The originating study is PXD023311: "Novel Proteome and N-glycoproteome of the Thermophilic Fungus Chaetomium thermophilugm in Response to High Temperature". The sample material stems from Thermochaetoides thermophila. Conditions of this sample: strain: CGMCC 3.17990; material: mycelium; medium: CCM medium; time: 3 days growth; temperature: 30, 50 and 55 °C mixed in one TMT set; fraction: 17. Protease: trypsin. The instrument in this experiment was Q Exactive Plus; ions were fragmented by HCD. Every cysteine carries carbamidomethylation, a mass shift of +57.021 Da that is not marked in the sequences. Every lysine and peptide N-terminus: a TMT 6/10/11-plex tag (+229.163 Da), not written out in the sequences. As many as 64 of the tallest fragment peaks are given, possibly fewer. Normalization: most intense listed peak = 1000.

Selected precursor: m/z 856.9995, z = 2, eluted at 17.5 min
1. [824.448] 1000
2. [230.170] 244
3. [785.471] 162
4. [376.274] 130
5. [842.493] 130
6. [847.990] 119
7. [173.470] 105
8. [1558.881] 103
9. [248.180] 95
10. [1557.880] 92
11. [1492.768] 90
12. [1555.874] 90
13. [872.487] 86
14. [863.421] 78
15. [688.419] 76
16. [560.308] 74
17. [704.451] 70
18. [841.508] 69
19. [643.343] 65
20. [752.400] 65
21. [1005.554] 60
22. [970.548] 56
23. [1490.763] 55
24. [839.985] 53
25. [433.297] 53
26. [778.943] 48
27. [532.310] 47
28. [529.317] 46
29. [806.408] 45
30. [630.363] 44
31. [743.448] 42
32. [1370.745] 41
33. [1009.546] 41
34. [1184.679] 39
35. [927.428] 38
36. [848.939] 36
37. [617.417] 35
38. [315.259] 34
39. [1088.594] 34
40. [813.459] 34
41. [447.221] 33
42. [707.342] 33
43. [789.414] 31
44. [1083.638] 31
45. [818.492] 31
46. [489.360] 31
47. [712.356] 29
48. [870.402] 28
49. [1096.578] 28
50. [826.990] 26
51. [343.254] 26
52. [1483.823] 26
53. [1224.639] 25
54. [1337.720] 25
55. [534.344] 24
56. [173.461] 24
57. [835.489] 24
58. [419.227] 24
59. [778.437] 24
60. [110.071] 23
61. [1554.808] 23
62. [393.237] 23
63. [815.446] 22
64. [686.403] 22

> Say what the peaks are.
110.071 immonium H, 230.170 tag ion, 315.259 a1, 343.254 b1, 376.274 y1, 489.360 y2, 529.317 b3, 617.417 y3, 630.363 b4, 704.451 y4, 743.448 b5, 841.508 y5, 847.990 precursor-H2O(2+), 872.487 b6, 970.548 y6, 1009.546 b7, 1083.638 y7, 1096.578 b8, 1184.679 y8, 1224.639 b9, 1337.720 b10, 1370.745 y10

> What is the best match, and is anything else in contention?
1. LGETIEHSQIK, 99%
Apparently also in the isolation window: GCLM[+15.9949]YGPPGTGK, 2+, precursor 856.44. Ions: 433.297 y2, 447.221 b2, 534.344 y3, 560.308 b3, 688.419 y5, 707.342 b4, 785.471 y6, 842.493 y7, 870.402 b5, 927.428 b6, 1005.554 y8